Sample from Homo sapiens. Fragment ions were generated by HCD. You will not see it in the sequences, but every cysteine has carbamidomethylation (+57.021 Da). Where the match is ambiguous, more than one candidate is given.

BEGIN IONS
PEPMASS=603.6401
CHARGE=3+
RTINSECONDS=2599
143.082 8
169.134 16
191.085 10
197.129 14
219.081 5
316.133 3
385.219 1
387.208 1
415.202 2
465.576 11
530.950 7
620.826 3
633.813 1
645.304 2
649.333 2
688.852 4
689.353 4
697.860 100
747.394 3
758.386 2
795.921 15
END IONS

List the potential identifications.
SMPVPGPNGTILMETHK - confident

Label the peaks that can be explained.
169.134 -> int. PV-CO, 191.085 -> a2, 197.129 -> int. PV, 219.081 -> b2, 316.133 -> b3, 385.219 -> y3, 387.208 -> a4, 415.202 -> b4, 530.950 -> y15+++, 620.826 -> y11++, 645.304 -> y5, 649.333 -> y12++, 688.852 -> y13-H2O++, 689.353 -> y13-NH3++, 697.860 -> y13++, 747.394 -> y14++, 758.386 -> y6, 795.921 -> y15++